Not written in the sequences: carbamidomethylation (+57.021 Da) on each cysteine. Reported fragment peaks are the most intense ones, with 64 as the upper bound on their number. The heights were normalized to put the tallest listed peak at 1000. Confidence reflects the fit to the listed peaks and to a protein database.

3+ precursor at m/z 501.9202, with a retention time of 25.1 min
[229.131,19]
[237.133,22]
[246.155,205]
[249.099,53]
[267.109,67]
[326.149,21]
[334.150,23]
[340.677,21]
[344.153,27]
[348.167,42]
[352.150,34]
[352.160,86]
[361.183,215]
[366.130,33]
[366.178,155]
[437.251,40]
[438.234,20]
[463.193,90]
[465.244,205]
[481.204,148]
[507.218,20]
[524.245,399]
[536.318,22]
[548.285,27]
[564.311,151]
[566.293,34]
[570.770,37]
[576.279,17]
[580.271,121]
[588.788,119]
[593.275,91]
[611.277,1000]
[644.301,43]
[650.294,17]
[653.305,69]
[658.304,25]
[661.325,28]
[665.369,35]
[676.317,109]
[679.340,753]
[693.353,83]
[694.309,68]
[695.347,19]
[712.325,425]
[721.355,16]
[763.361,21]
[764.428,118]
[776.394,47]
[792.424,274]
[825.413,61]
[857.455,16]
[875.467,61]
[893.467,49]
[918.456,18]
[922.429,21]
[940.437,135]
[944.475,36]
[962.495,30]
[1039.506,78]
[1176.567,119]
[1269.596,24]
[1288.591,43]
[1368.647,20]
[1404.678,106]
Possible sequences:
#1 VVEHVDITSYDAR: 99%
Modifications: none
Molecular formula: C65H102N18O23
Theoretical neutral mass: 1502.7365 Da
Taxon: Caulobacter vibrioides
Observed mass: 1502.739 Da
Order taken from the database: A12-R13
Matched peaks: 246.155 y2, 361.183 y3, 524.245 y4, 611.277 y5, 712.325 y6, 825.413 y7, 940.437 y8, 1039.506 y9, 1176.567 y10, 588.788 y10(2+), 653.305 y11(2+), 1404.678 y12, 465.244 b4, 564.311 b5, 679.340 b6, 792.424 b7, 893.467 b8, 229.131 y2-NH3, 344.153 y3-NH3, 507.218 y4-NH3, 694.309 y6-H2O, 922.429 y8-H2O, 580.271 y10-NH3(2+), 1288.591 y11-NH3, 644.301 y11-H2O(2+), 661.325 b6-H2O, 875.467 b8-H2O, 438.234 b8-H2O(2+), 962.495 b9-H2O, 437.251 a4, 536.318 a5, 764.428 a7, 237.133 int(HV), 249.099 int(EH-H2O), 267.109 int(EH), 348.167 int(VEH-H2O), 352.150 int(TSY), 352.160 int(HVD), 366.130 int(SYD), 366.178 int(VEH), 481.204 int(EHVD)

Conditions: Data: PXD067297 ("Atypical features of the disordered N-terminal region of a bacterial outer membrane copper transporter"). Sample from Caulobacter vibrioides NA1000. Sample conditions: strain: NA1000; medium: PYE. Digestion was done with trypsin. MS/MS acquired on timsTOF Pro.